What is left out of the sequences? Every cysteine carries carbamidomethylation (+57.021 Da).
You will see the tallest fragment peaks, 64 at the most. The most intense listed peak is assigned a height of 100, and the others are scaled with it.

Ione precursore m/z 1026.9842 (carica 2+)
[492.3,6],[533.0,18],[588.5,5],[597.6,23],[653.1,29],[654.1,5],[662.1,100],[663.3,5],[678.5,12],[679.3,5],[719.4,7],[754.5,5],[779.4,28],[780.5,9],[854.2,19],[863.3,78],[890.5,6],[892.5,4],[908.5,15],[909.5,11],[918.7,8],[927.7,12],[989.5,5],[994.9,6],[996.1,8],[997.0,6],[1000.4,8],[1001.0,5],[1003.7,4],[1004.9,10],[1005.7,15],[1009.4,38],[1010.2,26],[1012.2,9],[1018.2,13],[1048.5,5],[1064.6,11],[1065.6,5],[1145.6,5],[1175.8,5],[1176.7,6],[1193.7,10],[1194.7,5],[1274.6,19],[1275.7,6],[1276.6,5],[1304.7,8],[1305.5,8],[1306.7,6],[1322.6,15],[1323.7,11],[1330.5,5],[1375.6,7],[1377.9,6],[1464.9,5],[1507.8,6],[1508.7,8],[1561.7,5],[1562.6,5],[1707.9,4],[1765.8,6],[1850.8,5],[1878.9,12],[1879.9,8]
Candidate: AQESLSDEERETWGFLR - firm, 99%
Modifications: none
Monoisotopic mass: 2051.9548 Da
Error: -0.5 ppm
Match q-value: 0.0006
Measured neutral mass: 2051.954 Da
Residues whose order the peaks leave open: A1-Q2, S4-S6, G14-F15
Fragment ions:
m/z 492.3: y4
m/z 533.0: y8²⁺
m/z 597.6: y9²⁺
m/z 662.1: y10²⁺
m/z 678.5: y5
m/z 679.3: y5+i
m/z 719.4: y11²⁺
m/z 779.4: y6
m/z 780.5: y6+i
m/z 863.3: y14²⁺
m/z 890.5: y7-H2O
m/z 908.5: y7
m/z 909.5: y7+i
m/z 927.7: y15²⁺
m/z 989.5: b9
m/z 1018.2: prec-H2O²⁺
m/z 1064.6: y8
m/z 1065.6: y8+i
m/z 1145.6: b10
m/z 1175.8: y9-H2O
m/z 1176.7: y9-NH3
m/z 1193.7: y9
m/z 1194.7: y9+i
m/z 1274.6: b11
m/z 1275.7: b11+i
m/z 1304.7: y10-H2O
m/z 1322.6: y10
m/z 1323.7: y10+i
m/z 1375.6: b12
m/z 1507.8: y12-NH3
m/z 1561.7: b13
m/z 1562.6: b13+i
m/z 1707.9: y14-NH3
m/z 1765.8: b15
m/z 1878.9: b16
m/z 1879.9: b16+i

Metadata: The sample was sourced from Oryza sativa. The protein sample was treated with trypsin for digestion. Instrument: LTQ Orbitrap. Expect fragment mass errors of up to 0.5 m/z.